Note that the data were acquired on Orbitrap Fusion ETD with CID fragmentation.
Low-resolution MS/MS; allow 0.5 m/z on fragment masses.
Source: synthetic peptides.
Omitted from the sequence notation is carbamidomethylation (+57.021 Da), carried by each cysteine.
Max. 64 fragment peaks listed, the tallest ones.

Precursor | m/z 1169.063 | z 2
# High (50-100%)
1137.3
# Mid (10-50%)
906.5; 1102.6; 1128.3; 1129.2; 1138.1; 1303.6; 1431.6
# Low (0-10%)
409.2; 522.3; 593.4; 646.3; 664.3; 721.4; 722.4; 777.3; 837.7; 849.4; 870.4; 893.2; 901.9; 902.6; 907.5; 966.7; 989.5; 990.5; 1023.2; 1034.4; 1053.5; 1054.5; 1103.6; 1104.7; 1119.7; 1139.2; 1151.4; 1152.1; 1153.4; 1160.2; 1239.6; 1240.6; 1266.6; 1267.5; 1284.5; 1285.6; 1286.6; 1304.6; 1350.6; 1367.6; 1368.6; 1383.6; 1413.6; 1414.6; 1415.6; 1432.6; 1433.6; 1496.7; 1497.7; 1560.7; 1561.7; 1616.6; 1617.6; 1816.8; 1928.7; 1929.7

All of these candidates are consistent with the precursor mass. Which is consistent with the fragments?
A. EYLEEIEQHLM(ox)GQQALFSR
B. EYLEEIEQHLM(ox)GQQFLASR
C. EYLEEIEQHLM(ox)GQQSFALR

Select A (EYLEEIEQHLM(ox)GQQALFSR).

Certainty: high
Annotated peaks: 409.2 -> y3; 522.3 -> y4; 593.4 -> y5; 646.3 -> b5-H2O; 664.3 -> b5; 721.4 -> y6; 722.4 -> y6 isotope; 777.3 -> b6; 849.4 -> y7; 901.9 -> y15++; 906.5 -> y8; 907.5 -> y8 isotope; 966.7 -> y16++; 1034.4 -> b8; 1053.5 -> y9; 1054.5 -> y9 isotope; 1160.2 -> p-H2O++; 1266.6 -> b10-H2O; 1284.5 -> b10; 1303.6 -> y11; 1304.6 -> y11 isotope; 1431.6 -> y12 or b11; 1560.7 -> y13; 1561.7 -> y13 isotope; 1616.6 -> b13; 1617.6 -> b13 isotope; 1928.7 -> b16; 1929.7 -> b16 isotope